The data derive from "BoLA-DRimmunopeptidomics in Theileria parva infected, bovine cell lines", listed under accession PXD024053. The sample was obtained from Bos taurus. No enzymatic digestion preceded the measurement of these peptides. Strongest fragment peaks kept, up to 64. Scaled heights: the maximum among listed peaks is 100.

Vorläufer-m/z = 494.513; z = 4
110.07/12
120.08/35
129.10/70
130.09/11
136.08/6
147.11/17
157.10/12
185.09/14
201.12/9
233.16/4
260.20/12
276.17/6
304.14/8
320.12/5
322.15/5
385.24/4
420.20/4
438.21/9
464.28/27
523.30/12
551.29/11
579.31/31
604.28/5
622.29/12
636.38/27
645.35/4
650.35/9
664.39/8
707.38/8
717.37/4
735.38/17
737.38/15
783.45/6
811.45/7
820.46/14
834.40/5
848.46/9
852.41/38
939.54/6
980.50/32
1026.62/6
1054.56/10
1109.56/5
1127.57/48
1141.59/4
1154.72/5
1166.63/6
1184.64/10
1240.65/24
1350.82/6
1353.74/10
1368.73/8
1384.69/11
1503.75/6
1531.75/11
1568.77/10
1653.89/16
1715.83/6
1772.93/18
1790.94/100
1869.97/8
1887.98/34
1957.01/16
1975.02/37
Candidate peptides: {"SPHGKDLLFKDSADGFLK": "secure"}
Modifications: none | Chemical formula: C90H139N23O27 | Cleavages seen: 15 of 17 | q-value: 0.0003 | Organism: Bos taurus | Measured neutral mass: 1974.023 Da
Matched peaks:
110.07/12 (immonium H)
120.08/35 (immonium F)
129.10/70 (y1-H2O)
130.09/11 (y1-NH3)
136.08/6 (?)
147.11/17 (y1)
157.10/12 (a2)
185.09/14 (b2)
201.12/9 (?)
233.16/4 (?)
260.20/12 (y2)
276.17/6 (int FK)
304.14/8 (b3-H2O)
320.12/5 (int DGF)
322.15/5 (b3)
385.24/4 (?)
420.20/4 (?)
438.21/9 (int HGKD)
464.28/27 (y4)
523.30/12 (?)
551.29/11 (?)
579.31/31 (y5)
604.28/5 (b6-H2O)
622.29/12 (b6)
636.38/27 (?)
645.35/4 (?)
650.35/9 (y6)
664.39/8 (?)
707.38/8 (a7)
717.37/4 (b7-H2O)
735.38/17 (b7)
737.38/15 (y7)
783.45/6 (?)
811.45/7 (?)
820.46/14 (?)
834.40/5 (y8-H2O)
848.46/9 (b8)
852.41/38 (y8)
939.54/6 (?)
980.50/32 (y9)
1026.62/6 (?)
1054.56/10 (?)
1109.56/5 (y10-H2O)
1127.57/48 (y10)
1141.59/4 (?)
1154.72/5 (?)
1166.63/6 (?)
1184.64/10 (?)
1240.65/24 (y11)
1350.82/6 (?)
1353.74/10 (y12)
1368.73/8 (?)
1384.69/11 (?)
1503.75/6 (?)
1531.75/11 (?)
1568.77/10 (b15)
1653.89/16 (y15)
1715.83/6 (b16)
1772.93/18 (y16-H2O)
1790.94/100 (y16)
1869.97/8 (y17-H2O)
1887.98/34 (y17)
1957.01/16 (?)
1975.02/37 (prec)